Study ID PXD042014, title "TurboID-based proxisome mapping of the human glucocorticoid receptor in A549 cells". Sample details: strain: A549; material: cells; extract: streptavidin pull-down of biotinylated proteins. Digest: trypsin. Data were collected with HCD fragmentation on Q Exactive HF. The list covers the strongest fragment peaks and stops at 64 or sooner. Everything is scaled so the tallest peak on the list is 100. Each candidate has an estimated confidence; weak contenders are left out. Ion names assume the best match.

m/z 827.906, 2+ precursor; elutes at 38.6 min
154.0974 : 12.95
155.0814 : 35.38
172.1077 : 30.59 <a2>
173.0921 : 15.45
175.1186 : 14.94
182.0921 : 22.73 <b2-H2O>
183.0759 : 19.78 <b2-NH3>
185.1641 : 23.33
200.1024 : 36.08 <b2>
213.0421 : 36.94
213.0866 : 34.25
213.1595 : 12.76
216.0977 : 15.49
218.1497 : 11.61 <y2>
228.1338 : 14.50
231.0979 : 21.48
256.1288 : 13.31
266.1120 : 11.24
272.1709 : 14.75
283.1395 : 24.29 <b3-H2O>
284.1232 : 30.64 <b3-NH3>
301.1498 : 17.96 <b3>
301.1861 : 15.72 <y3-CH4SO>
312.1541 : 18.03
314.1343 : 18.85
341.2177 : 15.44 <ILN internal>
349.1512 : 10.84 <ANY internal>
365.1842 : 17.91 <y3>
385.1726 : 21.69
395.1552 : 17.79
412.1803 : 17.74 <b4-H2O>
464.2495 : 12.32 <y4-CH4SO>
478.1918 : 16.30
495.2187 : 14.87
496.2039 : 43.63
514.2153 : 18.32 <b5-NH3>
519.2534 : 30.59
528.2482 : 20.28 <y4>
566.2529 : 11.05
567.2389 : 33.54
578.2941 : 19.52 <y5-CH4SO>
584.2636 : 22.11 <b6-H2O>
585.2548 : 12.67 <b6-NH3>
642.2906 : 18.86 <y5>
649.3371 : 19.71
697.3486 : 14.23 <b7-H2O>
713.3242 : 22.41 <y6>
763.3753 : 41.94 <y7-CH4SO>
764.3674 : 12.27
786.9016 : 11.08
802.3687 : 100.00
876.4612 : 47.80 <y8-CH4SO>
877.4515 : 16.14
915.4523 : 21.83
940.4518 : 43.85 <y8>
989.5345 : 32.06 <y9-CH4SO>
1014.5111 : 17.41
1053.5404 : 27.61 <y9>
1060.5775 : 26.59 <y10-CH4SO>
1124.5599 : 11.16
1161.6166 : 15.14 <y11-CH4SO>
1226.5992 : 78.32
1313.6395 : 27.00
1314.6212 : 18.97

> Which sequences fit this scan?
QATETAILNANYM[Oxidation]AK (confidence 99%)

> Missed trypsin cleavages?
No missed sites.

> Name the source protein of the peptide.
Glycine dehydrogenase (decarboxylating), mitochondrial (GLDC, P23378), residues 828 to 842.

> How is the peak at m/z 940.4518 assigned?
You are looking at y8 at m/z 940.4518, which corresponds to the last 8 residues (LNANYMAK), charge 1+.